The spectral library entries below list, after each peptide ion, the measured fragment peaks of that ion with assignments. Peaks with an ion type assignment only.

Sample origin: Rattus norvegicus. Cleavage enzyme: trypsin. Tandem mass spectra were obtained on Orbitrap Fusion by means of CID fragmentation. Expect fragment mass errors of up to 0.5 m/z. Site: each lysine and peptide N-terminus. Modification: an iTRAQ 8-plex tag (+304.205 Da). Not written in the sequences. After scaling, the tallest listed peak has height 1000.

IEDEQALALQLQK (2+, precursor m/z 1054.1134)
451.26 [105] (y1)
662.40 [174] (b3)
763.56 [1000] (a4)
791.42 [85] (b4)
820.51 [84] (y4)
933.59 [127] (y5)
990.53 [107] (b6)
1004.73 [186] (y6)
1103.63 [180] (b7)
1104.62 [83] (b7 isotope)
1117.81 [103] (y7)
1174.60 [118] (b8)
1287.77 [125] (b9)
1288.81 [116] (b9 isotope)
1445.90 [95] (y10)
Match confidence: very strong, 99%